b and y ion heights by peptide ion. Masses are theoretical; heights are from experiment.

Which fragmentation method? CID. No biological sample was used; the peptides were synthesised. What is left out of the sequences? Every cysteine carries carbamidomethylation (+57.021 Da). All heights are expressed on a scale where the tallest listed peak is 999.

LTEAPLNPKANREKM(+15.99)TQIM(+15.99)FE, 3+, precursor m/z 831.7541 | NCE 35
295.129 17 y2
344.182 14 b3
415.219 32 b4
442.164 15 y3
512.271 4 b5
518.295 5 b10(2+)
530.246 2 y8(2+)
555.248 10 y4
575.317 3 b11(2+)
625.356 6 b6
653.367 6 b12(2+)
672.818 22 y10(2+)
683.307 4 y5
717.889 121 b13(2+)
729.839 6 y11(2+)
739.398 64 b7
765.358 14 y12(2+)
781.936 12 b14(2+)
784.355 11 y6
855.454 10 b15(2+)
877.932 100 y14(2+)
905.978 8 b16(2+)
931.390 5 y7
934.953 50 y15(2+)
964.546 7 b9
970.007 51 b17(2+)
991.495 35 y16(2+)
1026.549 79 b18(2+)
1035.583 14 b10
1040.022 999 y17(2+)
1059.485 47 y8
1075.540 267 y18(2+)
1100.067 42 b19(2+)
1140.062 450 y19(2+)
1149.626 4 b11
1173.601 12 b20(2+)
1188.527 4 y9
1190.585 72 y20(2+)
1305.727 1 b12
1344.629 1 y10
1434.770 1 b13
1458.672 1 y11
1529.709 1 y12
1709.900 1 b15
1754.856 1 y14

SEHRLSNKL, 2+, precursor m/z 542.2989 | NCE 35
217.082 24 b2
260.197 38 y2
287.682 3 y5(2+)
312.167 6 b5(2+)
354.141 21 b3
355.683 12 b6(2+)
374.240 34 y3
412.704 40 b7(2+)
434.262 440 y7(2+)
461.272 42 y4
476.752 999 b8(2+)
510.242 85 b4
574.356 33 y5
623.326 68 b5
710.358 87 b6
730.457 40 y6
824.401 122 b7
867.516 49 y7
952.496 9 b8

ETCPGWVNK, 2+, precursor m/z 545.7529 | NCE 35
231.098 18 b2
261.156 142 y2
302.166 4 y5(2+)
350.692 38 y6(2+)
360.224 520 y3
391.128 63 b3
430.708 259 y7(2+)
481.232 24 y8(2+)
488.181 16 b4
603.325 53 y5
700.378 999 y6
731.282 41 b6
830.350 29 b7
860.408 99 y7
944.393 37 b8
961.456 17 y8

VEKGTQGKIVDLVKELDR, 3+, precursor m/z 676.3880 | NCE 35
202.119 2 y3(2+)
229.118 26 b2
258.145 4 b5(2+)
290.146 7 y2
322.174 9 b6(2+)
330.687 30 y5(2+)
350.685 1 b7(2+)
357.213 15 b3
380.222 25 y6(2+)
403.230 51 y3
414.235 12 b4
414.732 17 b8(2+)
436.764 84 y7(2+)
471.274 31 b9(2+)
494.277 77 y8(2+)
515.282 20 b5
520.809 46 b10(2+)
532.273 179 y4
543.811 27 y9(2+)
578.322 68 b11(2+)
600.353 999 y10(2+)
634.864 58 b12(2+)
643.341 211 b6
660.367 265 y5
664.401 106 y11(2+)
684.398 44 b13(2+)
692.912 43 y12(2+)
700.362 12 b7
748.446 83 b14(2+)
756.941 55 y13(2+)
759.436 135 y6
807.465 107 y14(2+)
812.967 65 b15(2+)
828.457 61 b8
835.975 667 y15(2+)
869.509 29 b16(2+)
872.520 94 y7
900.023 370 y16(2+)
927.023 278 b17(2+)
941.541 25 b9
964.544 31 y17(2+)
987.547 98 y8
1040.610 43 b10
1086.615 54 y9
1155.637 62 b11
1199.699 30 y10
1268.721 18 b12
1327.794 3 y11
1367.789 20 b13
1384.816 4 y12
1624.927 5 b15

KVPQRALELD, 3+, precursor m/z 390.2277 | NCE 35
134.045 240 y1
163.115 1 b3(2+)
227.145 9 b4(2+)
228.171 10 b2
247.129 124 y2
305.195 26 b5(2+)
325.223 18 b3
376.171 80 y3
397.256 144 b7(2+)
453.282 15 b4
461.777 817 b8(2+)
471.256 42 y8(2+)
489.255 7 y4
518.319 999 b9(2+)
560.293 7 y5
609.383 3 b5
680.420 2 b6
716.394 1 y6
793.504 1 b7
844.452 1 y7
922.547 1 b8

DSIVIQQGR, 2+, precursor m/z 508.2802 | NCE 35
175.119 28 y1
203.066 27 b2
232.140 141 y2
244.632 1 y4(2+)
301.174 10 y5(2+)
316.150 365 b3
350.709 40 y6(2+)
360.199 263 y3
407.251 302 y7(2+)
415.219 587 b4
450.767 23 y8(2+)
488.258 691 y4
528.303 279 b5
601.342 999 y5
656.361 95 b6
700.410 765 y6
784.420 100 b7
813.494 36 y7
841.441 26 b8
900.526 1 y8

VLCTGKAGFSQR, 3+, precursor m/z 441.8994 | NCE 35
152.092 1 y2(2+)
175.119 2 y1
195.608 1 y3(2+)
213.160 102 b2
269.143 5 y4(2+)
303.178 3 y2
330.181 2 b6(2+)
333.172 5 y6(2+)
365.699 16 b7(2+)
373.190 43 b3
390.210 15 y3
394.210 6 b8(2+)
397.219 4 y7(2+)
425.730 47 y8(2+)
467.744 6 b9(2+)
474.238 8 b4
476.254 117 y9(2+)
511.260 8 b10(2+)
531.260 3 b5
537.278 8 y4
556.269 999 y10(2+)
575.290 2 b11(2+)
594.299 8 y5
612.811 90 y11(2+)
659.354 2 b6
665.337 8 y6
730.392 2 b7
787.413 3 b8
793.432 1 y7
850.453 1 y8
934.482 1 b9
951.501 1 y9
1021.514 1 b10

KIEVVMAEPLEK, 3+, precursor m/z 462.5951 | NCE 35
147.113 22 y1
186.118 1 b3(2+)
195.123 1 y3(2+)
242.186 8 b2
243.650 128 y4(2+)
276.155 21 y2
285.186 144 b5(2+)
308.171 25 y5(2+)
343.690 293 y6(2+)
350.707 278 b6(2+)
371.229 21 b3
386.225 411 b7(2+)
389.239 13 y3
409.210 768 y7(2+)
450.747 476 b8(2+)
458.744 1 y8(2+)
470.297 270 b4
486.292 464 y4
499.273 6 b9(2+)
508.278 16 y9(2+)
555.815 21 b10(2+)
569.366 999 b5
572.800 19 y10(2+)
615.335 346 y5
629.342 11 y11(2+)
686.372 727 y6
700.406 334 b6
771.443 77 b7
817.412 293 y7
900.486 38 b8
916.481 1 y8
997.539 1 b9
1110.623 1 b10

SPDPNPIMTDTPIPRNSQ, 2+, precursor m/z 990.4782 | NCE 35
300.119 19 b3
348.151 3 y3
397.172 9 b4
504.252 21 y4
511.215 119 b5
514.262 2 y9(2+)
601.305 999 y5
608.267 14 b6
630.306 5 y11(2+)
714.389 26 y6
721.352 114 b7
735.375 136 y13(2+)
792.396 16 y14(2+)
811.442 469 y7
816.906 31 b15(2+)
840.922 866 y15(2+)
852.392 148 b8
873.928 69 b16(2+)
898.436 136 y16(2+)
912.490 756 y8
917.444 145 b17(2+)
946.962 33 y17(2+)
953.440 54 b9
1027.517 184 y9
1068.467 402 b10
1128.564 431 y10
1169.514 119 b11
1259.605 365 y11
1266.567 9 b12
1372.689 35 y12
1379.651 345 b13
1469.742 409 y13
1476.704 6 b14
1583.785 20 y14
1632.805 7 b15
1680.837 54 y15
1746.848 4 b16
1795.864 18 y16
1833.880 4 b17

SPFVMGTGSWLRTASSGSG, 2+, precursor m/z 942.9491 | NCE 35
307.125 9 y4
332.160 153 b3
394.157 208 y5
418.217 11 y9(2+)
431.229 293 b4
465.194 45 y6
511.257 92 y10(2+)
562.269 284 b5
566.242 201 y7
583.283 59 y12(2+)
619.291 135 b6
633.807 95 y13(2+)
660.332 70 b12(2+)
662.318 92 y14(2+)
710.856 104 b13(2+)
720.339 166 b7
722.343 782 y8
727.838 145 y15(2+)
746.374 345 b14(2+)
777.360 183 b8
777.372 183 y16(2+)
789.890 458 b15(2+)
833.406 418 b16(2+)
835.427 499 y9
861.917 157 b17(2+)
864.392 127 b9
899.433 143 y18(2+)
905.433 620 b18(2+)
1021.506 354 y10
1050.471 104 b10
1108.538 285 y11
1163.555 207 b11
1165.560 677 y12
1266.607 319 y13
1319.656 369 b12
1323.629 999 y14
1420.704 139 b13
1454.669 482 y15
1491.741 375 b14
1553.738 208 y16
1578.773 132 b15
1700.806 44 y17
1722.827 9 b17